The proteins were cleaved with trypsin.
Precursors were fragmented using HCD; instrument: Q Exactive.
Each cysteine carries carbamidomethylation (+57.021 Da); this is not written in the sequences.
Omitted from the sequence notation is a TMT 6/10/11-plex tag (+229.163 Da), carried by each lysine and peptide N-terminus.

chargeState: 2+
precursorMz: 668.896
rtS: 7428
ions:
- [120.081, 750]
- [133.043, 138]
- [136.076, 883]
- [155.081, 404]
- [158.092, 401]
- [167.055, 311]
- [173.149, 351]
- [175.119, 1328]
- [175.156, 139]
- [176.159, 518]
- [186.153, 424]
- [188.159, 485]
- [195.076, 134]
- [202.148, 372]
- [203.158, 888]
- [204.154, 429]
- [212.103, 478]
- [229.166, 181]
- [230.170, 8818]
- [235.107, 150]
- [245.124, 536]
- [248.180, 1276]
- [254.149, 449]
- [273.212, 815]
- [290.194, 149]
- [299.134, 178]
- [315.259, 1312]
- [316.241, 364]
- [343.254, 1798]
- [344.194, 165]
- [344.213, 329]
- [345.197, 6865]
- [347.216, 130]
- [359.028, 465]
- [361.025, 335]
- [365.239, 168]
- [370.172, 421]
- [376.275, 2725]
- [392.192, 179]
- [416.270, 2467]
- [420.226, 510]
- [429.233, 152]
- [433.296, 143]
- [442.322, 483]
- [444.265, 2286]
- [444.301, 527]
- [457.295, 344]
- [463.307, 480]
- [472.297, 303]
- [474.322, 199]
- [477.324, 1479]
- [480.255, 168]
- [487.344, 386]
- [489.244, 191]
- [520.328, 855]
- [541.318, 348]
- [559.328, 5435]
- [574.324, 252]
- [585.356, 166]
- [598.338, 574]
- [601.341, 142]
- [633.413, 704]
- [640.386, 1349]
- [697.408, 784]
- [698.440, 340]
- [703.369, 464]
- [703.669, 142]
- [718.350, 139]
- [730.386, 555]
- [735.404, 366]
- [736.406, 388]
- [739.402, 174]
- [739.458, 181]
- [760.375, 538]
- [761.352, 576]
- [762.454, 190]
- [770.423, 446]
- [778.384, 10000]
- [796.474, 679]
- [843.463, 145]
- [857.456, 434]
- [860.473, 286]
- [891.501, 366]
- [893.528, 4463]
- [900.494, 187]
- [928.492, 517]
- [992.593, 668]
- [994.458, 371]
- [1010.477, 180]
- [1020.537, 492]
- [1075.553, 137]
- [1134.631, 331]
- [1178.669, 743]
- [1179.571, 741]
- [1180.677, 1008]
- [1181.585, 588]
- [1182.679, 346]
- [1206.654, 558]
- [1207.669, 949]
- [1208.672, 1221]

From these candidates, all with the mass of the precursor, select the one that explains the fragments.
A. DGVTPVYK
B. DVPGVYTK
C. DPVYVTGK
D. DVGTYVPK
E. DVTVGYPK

Option B: DVPGVYTK. The number of matched b and y ions is 3 for A, 13 for B, 7 for C, 5 for D and 6 for E.

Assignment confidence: 99%
Ion assignments: immonium Y at 136.076, tag ion at 230.170, int(VPG) at 254.149, b1 at 345.197, y1 at 376.275, a2 at 416.270, b2 at 444.265, y2 at 477.324, b3 at 541.318, b4 at 598.338, y3 at 640.386, b5 at 697.408, y4 at 739.458, y5 at 796.474, b6 at 860.473, y6 at 893.528, y7 at 992.593
Another precursor seems to contribute: LTDPNSAFSR (2+, m/z 668.86): y1 at 175.119, b2 at 444.301, y4 at 480.255, b3 at 559.328, b5 at 770.423, y7 at 778.384, b6 at 857.456, b7 at 928.492, y9 at 994.458